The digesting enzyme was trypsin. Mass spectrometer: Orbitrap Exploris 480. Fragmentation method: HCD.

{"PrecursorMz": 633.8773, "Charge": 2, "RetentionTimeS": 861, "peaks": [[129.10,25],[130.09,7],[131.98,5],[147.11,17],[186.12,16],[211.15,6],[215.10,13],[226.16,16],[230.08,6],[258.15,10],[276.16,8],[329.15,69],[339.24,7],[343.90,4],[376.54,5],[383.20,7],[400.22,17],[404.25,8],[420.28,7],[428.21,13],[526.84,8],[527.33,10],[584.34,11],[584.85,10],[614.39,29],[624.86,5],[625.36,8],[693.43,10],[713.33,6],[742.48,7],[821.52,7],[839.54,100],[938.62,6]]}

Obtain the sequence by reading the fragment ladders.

The precursor ion (m/z 633.8773, charge 2+) has a neutral mass of 1265.740 Da.

y ions: C-terminus first, starting mass water plus a proton (19.018):
y1 147.11: +128.09 = K
y2 276.16: +129.05 = E
y3 404.25: +128.09 = K
y5 614.39: +210.14 = a gap that could be L/I + P
y6 742.48: +128.09 = K
y7 839.54: +97.06 = P
y8 938.62: +99.08 = V
Remaining mass between the last y ion and MH+: 328.13 = a gap, left open

b ladder as read from the N-terminus, with a proton (1.007) as the base:
b2 215.10: +214.09 = a gap that could be D + V
b3 329.15: +114.05 = N
b4 428.21: +99.06 = V

Partial sequence: <214.09>NVPK<210.14>KEK.

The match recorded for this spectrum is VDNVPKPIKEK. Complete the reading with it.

214.09 Da is VD, whose residues add up to 214.095.
210.14 Da is PI, whose residues add up to 210.137.
The peptide's calculated mass is 1265.734 Da.

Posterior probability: 0.99
Annotation: y1-H2O at 129.10, y1-NH3 at 130.09, y1 at 147.11, b2 at 215.10, int(PK) at 226.16, int(DN) at 230.08, y2-H2O at 258.15, y2 at 276.16, b3 at 329.15, int(KPI) at 339.24, a4 at 400.22, y3 at 404.25, y7++ at 420.28, b4 at 428.21, y9++ at 526.84, y10++ at 584.34, y5 at 614.39, prec-NH3++ at 625.36, int(PKPIKE) at 693.43, y6 at 742.48, y7-H2O at 821.52, y7 at 839.54, y8 at 938.62